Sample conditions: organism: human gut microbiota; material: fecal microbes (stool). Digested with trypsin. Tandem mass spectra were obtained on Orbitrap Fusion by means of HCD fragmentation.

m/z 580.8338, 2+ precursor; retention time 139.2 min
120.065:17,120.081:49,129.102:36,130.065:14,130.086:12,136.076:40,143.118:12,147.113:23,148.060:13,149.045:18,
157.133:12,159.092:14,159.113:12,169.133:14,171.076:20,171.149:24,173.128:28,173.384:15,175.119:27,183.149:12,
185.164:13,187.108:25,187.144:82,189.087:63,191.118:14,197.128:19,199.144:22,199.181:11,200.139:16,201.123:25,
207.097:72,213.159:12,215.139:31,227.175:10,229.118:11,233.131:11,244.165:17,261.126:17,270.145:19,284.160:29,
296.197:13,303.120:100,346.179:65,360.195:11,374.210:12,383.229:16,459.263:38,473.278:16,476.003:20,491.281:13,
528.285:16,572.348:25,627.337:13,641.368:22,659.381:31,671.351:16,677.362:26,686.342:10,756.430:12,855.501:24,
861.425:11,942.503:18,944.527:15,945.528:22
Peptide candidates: {"VVM(ox)LLSPVVST": 0.99}
Modified residues: oxidation on M3; Molecular formula: C52H93N11O16S; Precursor mass error: +0.7 ppm; Cleavages seen: 9 of 10; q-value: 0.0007; Order not fixed by the main ion series: none
Assigned peaks: y_1 120.065, y_2 207.097, b_2 199.144, b_3 346.179, b_4 459.263, b_5 572.348, b_6 659.381, b_7 756.430, b_8 855.501, y_2-H2O 189.087, b_6-H2O 641.368, a_2 171.149, int. SPV 284.160, int. PVV 296.197, int. VM(ox)L 360.195, int. M(ox)LL 374.210, int. SPVV 383.229, int. VM(ox)LL 473.278